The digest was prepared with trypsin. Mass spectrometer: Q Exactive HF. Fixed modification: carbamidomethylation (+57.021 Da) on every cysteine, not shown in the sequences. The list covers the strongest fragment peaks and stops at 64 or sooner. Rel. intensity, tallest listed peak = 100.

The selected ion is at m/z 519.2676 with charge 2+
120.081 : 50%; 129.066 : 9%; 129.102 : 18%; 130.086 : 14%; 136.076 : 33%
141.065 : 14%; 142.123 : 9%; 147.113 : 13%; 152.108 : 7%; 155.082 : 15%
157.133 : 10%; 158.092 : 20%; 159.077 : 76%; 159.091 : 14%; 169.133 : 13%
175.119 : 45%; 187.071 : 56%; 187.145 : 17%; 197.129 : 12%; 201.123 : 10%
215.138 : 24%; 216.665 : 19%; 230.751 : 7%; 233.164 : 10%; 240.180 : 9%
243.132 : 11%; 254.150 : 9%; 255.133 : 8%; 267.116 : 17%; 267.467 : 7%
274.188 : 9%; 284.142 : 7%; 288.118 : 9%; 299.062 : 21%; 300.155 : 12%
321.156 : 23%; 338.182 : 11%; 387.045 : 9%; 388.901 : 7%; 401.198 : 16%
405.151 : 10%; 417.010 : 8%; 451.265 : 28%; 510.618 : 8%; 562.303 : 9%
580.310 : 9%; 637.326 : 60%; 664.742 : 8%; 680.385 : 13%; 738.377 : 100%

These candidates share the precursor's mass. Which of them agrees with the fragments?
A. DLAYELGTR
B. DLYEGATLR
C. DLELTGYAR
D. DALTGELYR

DALTGELYR, candidate D. Matched b and y fragment ions: 3 for A, 1 for B, 2 for C and 9 for D.

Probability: 99%
Labelled peaks: 738.377 (y6) | 159.077 (a2) | 637.326 (y5) | 187.071 (b2) | 175.119 (y1) | 136.076 (imm(Y)) | 451.265 (y3) | 215.138 (internal LT) | 321.156 (y2-NH3) | 158.092 (y1-NH3) | 187.145 (internal LT-CO) | 401.198 (b4) | 300.155 (b3) | 197.129 (internal LT-H2O) | 338.182 (y2) | 243.132 (internal EL) | 580.310 (y4) | 288.118 (internal TGE)